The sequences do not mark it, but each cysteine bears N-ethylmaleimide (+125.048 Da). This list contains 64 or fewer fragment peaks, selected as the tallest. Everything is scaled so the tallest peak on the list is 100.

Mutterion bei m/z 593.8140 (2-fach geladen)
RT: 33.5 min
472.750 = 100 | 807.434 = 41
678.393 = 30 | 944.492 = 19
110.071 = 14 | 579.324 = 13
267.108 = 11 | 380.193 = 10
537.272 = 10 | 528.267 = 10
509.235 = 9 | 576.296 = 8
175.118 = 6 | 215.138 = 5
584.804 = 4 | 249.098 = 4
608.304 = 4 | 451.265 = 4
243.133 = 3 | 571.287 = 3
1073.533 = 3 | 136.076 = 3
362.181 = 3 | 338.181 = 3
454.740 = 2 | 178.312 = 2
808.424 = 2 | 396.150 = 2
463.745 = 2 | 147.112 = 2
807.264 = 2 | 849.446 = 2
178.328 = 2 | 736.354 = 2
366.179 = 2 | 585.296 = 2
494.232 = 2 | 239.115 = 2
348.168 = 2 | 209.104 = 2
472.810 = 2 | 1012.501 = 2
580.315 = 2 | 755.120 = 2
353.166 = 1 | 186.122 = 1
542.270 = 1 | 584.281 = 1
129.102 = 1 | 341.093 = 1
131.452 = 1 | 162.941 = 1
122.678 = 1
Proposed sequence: LEHEVQLYR (very high)
Formula: C53H83N15O16; Calculated monoisotopic mass: 1185.6142 Da; Bonds covered: 8 of 8
Matched peaks:
  472.75 y7++
  807.43 y6
  678.39 y5
  944.49 y7
  110.07 H immonium
  579.32 y4
  267.11 int EH
  380.19 b3
  537.27 y8++
  528.27 y8-H2O++
  509.24 b4
  175.12 y1
  215.14 a2
  584.80 precursor-H2O++
  249.10 int EH-H2O
  608.30 b5
  451.27 y3
  243.13 b2
  1073.53 y8
  136.08 Y immonium
  362.18 b3-H2O
  338.18 y2
  396.15 int EHE
  463.75 y7-H2O++
  849.45 b7
  736.35 b6
  366.18 int HEV
  585.30 precursor-NH3++
  494.23 int HEVQ
  239.12 int EH-CO
  348.17 int HEV-H2O
  1012.50 b8

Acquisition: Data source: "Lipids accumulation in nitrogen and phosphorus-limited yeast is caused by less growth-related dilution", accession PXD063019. Organisms in this study: Yarrowia lipolytica and Rhodotorula toruloides. Sample conditions: strain: IFO0880; material: cells; method: label-free data-dependent acquisition, Orbitrap Fusion Lumos. The proteins were cleaved with trypsin. Note that fragmentation was by HCD.